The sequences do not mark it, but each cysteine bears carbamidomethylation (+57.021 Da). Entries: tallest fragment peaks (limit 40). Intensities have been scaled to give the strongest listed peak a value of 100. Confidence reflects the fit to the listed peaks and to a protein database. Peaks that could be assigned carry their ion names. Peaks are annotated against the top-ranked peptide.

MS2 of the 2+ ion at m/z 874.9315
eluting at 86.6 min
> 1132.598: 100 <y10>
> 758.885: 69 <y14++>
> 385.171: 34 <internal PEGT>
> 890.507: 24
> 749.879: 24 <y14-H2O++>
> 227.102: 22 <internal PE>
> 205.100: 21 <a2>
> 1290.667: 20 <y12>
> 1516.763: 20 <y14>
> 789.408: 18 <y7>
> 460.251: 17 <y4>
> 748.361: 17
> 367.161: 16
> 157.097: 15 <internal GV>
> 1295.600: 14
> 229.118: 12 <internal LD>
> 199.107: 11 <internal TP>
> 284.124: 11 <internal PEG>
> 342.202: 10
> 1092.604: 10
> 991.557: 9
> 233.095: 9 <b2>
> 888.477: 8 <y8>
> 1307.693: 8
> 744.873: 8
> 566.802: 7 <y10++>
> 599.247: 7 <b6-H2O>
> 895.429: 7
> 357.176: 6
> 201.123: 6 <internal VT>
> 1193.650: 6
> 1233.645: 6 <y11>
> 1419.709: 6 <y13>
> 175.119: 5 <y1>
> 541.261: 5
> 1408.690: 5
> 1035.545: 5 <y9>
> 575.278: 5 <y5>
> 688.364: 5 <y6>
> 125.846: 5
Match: TMPEGTPFVTLDGVER - high
Mass error: +1.9 ppm
Matched intensity: 76%
Neutral mass: 1747.848 Da

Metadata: Digestion protease: trypsin. MS2 spectra: HCD, acquired on Orbitrap Exploris 480.